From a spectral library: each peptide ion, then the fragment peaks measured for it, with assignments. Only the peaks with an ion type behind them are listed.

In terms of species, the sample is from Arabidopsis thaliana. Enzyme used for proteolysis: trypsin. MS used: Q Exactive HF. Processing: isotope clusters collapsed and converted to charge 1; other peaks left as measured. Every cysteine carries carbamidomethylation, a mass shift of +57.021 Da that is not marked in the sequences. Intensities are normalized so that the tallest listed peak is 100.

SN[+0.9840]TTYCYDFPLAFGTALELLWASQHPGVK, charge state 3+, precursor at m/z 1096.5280
243.134,5% <LE internal>
282.181,7% <PLA internal>
304.113,6% <b3>
324.102,8% <YC internal>
387.151,14% <b4-H2O>
400.255,58% <y4>
405.162,5% <b4>
439.128,10% <CYD internal>
537.314,16% <y5>
540.229,9% <a5>
550.213,16% <b5-H2O>
568.223,8% <b5>
586.194,5% <CYDF internal>
665.369,5% <y6>
710.244,6% <b6-H2O>
728.249,7% <b6>
752.406,40% <y7>
823.443,59% <y8>
1006.342,17% <b8>
1009.521,100% <y9>
1059.579,6% <y20-NH3^2>
1122.604,58% <y10>
1135.400,6% <b9-H2O>
1141.630,10% <y21^2>
1153.411,28% <b9>
1235.687,36% <y11>
1250.469,9% <b10>
1360.680,7% <y24^2>
1363.554,8% <b11>
1416.574,5% <b12-H2O>
1434.586,57% <b12>
1477.813,27% <y13>
1548.854,14% <y14>
1581.656,16% <b13>
1649.902,8% <y15>
1706.917,43% <y16>
1721.708,16% <b15-H2O>
1739.725,10% <b15>
1792.748,47% <b16-H2O>
1810.753,7% <b16>
1853.998,20% <y17>
1925.046,13% <y18>
2034.867,6% <b18-H2O>
2135.164,92% <y20>
2397.265,26% <y22>
2560.325,30% <y23>
2720.323,30% <y24>
2883.392,16% <y25>
Match probability: 0.95

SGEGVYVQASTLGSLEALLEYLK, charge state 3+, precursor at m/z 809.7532
171.113,12% <LG internal>
173.129,12% <SL-CO internal>
187.072,11% <GE internal>
201.124,13% <SL internal>
215.139,16% <TL internal>
228.135,12% <VQ internal>
243.134,19% <LE internal>
260.196,21% <y2>
263.138,55% <VY internal>
274.104,17% <b3>
331.125,20% <b4>
391.196,13% <YVQ internal>
402.200,31% <a5>
406.200,11% <LEY internal>
412.179,19% <b5-H2O>
423.259,41% <y3>
430.193,49% <b5>
552.304,52% <y4>
565.262,11% <a6>
575.248,13% <b6-H2O>
593.258,23% <b6>
665.388,59% <y5>
674.321,14% <b7-H2O>
692.326,40% <b7>
778.474,54% <y6>
820.387,25% <b8>
849.511,77% <y7>
891.416,22% <b9>
978.551,100% <y8>
1061.491,27% <b11-H2O>
1091.641,19% <y9>
1178.666,17% <y10>
1217.670,11% <y11-H2O>
1235.685,98% <y11>
1318.621,14% <b14-H2O>
Match probability: 0.90

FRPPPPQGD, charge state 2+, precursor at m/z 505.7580
70.066,26% <imm. P>
120.081,17% <imm. F>
134.045,14% <y1>
191.066,26% <y2>
249.644,80% <b4^2>
287.151,58% <b2-NH3>
304.176,40% <b2>
346.697,21% <b6^2>
401.229,10% <b3>
410.725,18% <b7^2>
513.229,17% <y5>
595.334,100% <b5>
707.336,20% <y7>
820.446,15% <b7>
Match probability: 0.99